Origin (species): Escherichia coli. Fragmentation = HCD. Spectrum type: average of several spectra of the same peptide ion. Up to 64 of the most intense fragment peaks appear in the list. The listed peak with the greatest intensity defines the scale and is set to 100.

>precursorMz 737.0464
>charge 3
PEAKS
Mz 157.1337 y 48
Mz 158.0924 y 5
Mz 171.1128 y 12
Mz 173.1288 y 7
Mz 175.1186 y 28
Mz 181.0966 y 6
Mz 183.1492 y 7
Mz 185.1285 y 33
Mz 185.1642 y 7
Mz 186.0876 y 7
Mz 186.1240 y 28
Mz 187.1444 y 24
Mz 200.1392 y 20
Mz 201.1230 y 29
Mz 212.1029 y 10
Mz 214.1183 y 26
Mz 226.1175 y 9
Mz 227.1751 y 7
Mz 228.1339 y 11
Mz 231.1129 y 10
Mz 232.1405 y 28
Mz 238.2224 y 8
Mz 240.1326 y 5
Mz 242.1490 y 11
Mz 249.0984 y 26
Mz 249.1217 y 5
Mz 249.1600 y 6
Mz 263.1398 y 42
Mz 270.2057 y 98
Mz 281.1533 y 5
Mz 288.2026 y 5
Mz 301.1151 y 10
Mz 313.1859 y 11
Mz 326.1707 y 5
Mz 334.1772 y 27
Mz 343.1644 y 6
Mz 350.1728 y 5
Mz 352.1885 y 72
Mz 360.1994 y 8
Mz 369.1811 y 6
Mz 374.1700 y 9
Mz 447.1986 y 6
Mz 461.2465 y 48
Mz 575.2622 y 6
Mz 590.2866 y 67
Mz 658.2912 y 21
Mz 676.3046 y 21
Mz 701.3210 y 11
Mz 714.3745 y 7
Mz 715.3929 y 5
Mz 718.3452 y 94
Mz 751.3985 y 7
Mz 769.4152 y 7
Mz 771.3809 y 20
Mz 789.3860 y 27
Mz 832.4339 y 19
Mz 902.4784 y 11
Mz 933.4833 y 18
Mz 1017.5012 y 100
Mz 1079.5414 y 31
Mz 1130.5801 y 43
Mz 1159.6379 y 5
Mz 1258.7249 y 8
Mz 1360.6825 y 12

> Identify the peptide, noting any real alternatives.
Q(-17.03)HPTQTLLDLFTIQETQGR (0.99)

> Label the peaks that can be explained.
175.1186 y1, 232.1405 y2, 360.1994 y3, 461.2465 y4, 590.2866 y5, 718.3452 y6, 1079.5414 y9, 249.0984 b2, 447.1986 b4, 575.2622 b5, 676.3046 b6, 789.3860 b7, 902.4784 b8, 1017.5012 b9, 1130.5801 b10, 158.0924 y1-NH3, 701.3210 y6-NH3, 658.2912 b6-H2O, 771.3809 b7-H2O, 1360.6825 b12-H2O, 186.0876 internal QG, 227.1751 internal LL, 231.1129 internal FT-H2O, 242.1490 internal IQ, 249.1217 internal FT

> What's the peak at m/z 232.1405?
You are looking at y2 at m/z 232.1405, which corresponds to the last 2 residues (GR), charge 1+.

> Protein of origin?
Aspartate carbamoyltransferase catalytic subunit (pyrB, P0A786), residues 134 to 152.